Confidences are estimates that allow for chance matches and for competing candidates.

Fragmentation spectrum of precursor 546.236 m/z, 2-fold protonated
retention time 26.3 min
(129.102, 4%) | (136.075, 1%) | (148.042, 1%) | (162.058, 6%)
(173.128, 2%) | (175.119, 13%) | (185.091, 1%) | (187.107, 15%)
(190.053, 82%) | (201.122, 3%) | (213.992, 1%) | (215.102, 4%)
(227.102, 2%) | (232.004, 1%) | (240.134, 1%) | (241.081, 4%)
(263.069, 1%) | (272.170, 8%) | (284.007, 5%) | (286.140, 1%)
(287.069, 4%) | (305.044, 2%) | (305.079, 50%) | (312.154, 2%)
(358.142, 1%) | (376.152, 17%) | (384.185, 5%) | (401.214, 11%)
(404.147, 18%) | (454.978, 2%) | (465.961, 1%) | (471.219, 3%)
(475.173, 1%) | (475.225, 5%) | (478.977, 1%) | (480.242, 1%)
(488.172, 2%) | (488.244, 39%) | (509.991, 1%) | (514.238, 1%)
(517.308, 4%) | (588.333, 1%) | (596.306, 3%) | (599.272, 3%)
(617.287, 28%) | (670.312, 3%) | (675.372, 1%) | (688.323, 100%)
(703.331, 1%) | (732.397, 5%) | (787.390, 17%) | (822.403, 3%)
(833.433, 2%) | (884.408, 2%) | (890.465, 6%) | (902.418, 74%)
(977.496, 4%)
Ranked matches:
  (+42.01)-M(+15.99)DVAESPER: confident, 99%
Monoisotopic mass: 1090.4601 Da
Protein match: Zinc finger CCCH domain-containing protein 18 (ZC3H18, Q86VM9)
Protein positions: 1-9
Residues the ladder does not order: P7-E8
Peak labels: y_1 175.119, y_3 401.214, y_4 488.244, y_5 617.287, y_6 688.323, y_7 787.390, y_8 902.418, b_1 190.053, b_2 305.079, b_3 404.147, y_3-NH3 384.185, y_4-NH3 471.219, y_5-H2O 599.272, y_6-H2O 670.312, y_8-H2O 884.408, b_2-CH4SO 241.081, b_2-H2O 287.069, a_1 162.058, a_3 376.152, prec-CH4SO^2 514.238, internal SP 185.091, internal DV-CO 187.107, internal DV 215.102, internal PE 227.102, internal DVA 286.140

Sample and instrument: The analysed material came from Homo sapiens. For digestion, trypsin was used. Acquired with HCD fragmentation.